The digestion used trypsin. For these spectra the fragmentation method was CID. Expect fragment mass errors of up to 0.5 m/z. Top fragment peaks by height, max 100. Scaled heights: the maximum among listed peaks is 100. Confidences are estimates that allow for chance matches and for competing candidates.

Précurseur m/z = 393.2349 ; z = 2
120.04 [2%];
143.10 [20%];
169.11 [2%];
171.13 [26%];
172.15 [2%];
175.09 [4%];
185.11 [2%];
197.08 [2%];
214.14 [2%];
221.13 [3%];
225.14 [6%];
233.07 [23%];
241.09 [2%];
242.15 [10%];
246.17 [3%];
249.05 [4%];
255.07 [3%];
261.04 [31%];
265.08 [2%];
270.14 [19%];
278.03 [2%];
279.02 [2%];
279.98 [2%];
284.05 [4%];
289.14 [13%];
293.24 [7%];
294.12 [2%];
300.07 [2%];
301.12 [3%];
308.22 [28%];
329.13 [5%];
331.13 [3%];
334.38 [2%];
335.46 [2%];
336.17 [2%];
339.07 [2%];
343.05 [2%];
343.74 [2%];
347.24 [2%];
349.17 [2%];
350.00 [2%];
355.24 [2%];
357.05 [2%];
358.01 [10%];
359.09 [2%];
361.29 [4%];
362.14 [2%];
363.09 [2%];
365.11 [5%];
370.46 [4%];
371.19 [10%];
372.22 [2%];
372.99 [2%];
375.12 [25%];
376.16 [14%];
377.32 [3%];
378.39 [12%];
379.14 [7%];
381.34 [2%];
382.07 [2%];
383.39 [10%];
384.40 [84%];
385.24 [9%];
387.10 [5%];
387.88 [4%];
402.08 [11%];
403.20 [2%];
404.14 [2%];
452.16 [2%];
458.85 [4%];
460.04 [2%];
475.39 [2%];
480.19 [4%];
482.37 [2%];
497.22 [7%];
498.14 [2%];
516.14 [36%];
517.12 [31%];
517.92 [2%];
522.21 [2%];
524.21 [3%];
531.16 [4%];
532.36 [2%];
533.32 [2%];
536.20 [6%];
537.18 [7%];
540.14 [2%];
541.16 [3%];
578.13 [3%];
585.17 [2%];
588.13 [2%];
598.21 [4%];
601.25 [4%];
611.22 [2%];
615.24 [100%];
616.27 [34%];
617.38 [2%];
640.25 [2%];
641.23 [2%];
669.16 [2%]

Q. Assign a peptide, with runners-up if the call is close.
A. AVVNLNR (prob. 99%)

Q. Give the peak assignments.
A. {"143.10": "a2", "171.13": "b2", "175.09": "y1", "242.15": "a3", "270.14": "b3", "289.14": "y2", "308.22": "y5²⁺", "358.01": "y6²⁺", "384.40": "parent-H2O²⁺", "402.08": "y3", "403.20": "y3+i", "480.19": "b5-NH3", "497.22": "b5", "498.14": "b5+i", "516.14": "y4", "611.22": "b6", "615.24": "y5", "616.27": "y5+i"}

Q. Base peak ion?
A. m/z 615.24 is labelled y5, which refers to the last 5 residues (VNLNR), charge 1+.